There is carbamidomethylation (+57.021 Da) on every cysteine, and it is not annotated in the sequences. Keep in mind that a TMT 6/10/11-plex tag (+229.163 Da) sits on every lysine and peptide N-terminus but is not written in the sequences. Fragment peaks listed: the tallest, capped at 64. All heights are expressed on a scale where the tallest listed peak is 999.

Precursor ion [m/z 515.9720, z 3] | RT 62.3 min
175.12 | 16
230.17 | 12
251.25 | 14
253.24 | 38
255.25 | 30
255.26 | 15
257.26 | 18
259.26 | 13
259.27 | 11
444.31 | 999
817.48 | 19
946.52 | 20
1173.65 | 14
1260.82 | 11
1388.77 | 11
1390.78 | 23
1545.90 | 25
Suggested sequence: KDDEVQVVR
Assignment confidence: strong
Close rivals: none
Modifications: only the fixed ones; Chemical formula: C61[13C]8H118N16[15N]2O21; Mass error: +0.9 ppm; Explained intensity: 8%; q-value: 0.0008; Protein match: Ribosomal protein L26 (A0A3Q2CYI7); Residues: 51-59; Protein's organism: Cyprinodon variegatus; Observed mass: 1544.894 Da
Interpreted peaks:
175.12 | 16 <y1>
230.17 | 12 <whole tag>
251.25 | 14 <?>
253.24 | 38 <?>
255.25 | 30 <?>
255.26 | 15 <?>
257.26 | 18 <?>
259.26 | 13 <?>
259.27 | 11 <?>
444.31 | 999 <?>
817.48 | 19 <b3>
946.52 | 20 <b4>
1173.65 | 14 <b6>
1260.82 | 11 <?>
1388.77 | 11 <?>
1390.78 | 23 <?>
1545.90 | 25 <p>

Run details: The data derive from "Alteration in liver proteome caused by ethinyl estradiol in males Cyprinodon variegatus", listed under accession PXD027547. The sample was prepared from Cyprinodon variegatus. Sample conditions: run type: fraction series; material: liver; sex: male; TMT mix: 5 ethinyl estradiol 100 ng/L pools and 5 solvent control (DMSO) pools; time: 7 days exposure. The proteins were cleaved with trypsin. Instrument = LTQ Orbitrap Elite.